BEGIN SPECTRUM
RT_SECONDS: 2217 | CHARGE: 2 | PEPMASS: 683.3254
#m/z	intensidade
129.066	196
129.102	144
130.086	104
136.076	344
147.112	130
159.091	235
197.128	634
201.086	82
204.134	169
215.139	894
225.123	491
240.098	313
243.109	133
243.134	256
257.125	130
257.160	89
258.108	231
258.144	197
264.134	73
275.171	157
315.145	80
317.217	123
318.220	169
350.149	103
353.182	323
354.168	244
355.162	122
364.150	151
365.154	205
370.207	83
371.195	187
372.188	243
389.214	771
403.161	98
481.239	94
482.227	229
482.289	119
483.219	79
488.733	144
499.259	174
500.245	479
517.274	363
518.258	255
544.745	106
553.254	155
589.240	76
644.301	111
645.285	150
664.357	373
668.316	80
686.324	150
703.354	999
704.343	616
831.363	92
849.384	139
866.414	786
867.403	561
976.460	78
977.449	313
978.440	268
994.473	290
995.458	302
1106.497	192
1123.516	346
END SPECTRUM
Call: ELQQ(deam)YWQNQK - about even, 45%; or ELQQYWQ(deam)NQK - about even, 45%; or ELQ(deam)QYWQNQK - less likely, 5%
Precursor neutral mass: 1364.636 Da
Fragment matches (first sequence): 129.102 = y1-H2O, 130.086 = y1-NH3, 136.076 = imm Y, 147.112 = y1, 159.091 = imm W, 215.139 = a2, 225.123 = b2-H2O, 243.109 = internal QN, 243.134 = b2, 257.160 = y2-H2O, 258.108 = internal QQ(deam), 258.144 = y2-NH3, 275.171 = y2, 315.145 = internal WQ, 350.149 = internal YW, 353.182 = b3-H2O, 354.168 = b3-NH3, 371.195 = b3, 372.188 = y3-NH3, 389.214 = y3, 482.227 = b4-H2O, 499.259 = y4-H2O, 500.245 = y4-NH3, 517.274 = y4, 645.285 = b5-H2O, 686.324 = y5-NH3, 703.354 = y5, 831.363 = b6-H2O, 849.384 = b6, 866.414 = y6, 977.449 = b7, 978.440 = y7-NH3, 995.458 = y7, 1106.497 = y8-NH3, 1123.516 = y8

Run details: Derived from Homo sapiens. Proteolysis: trypsin. Fragmentation used: HCD.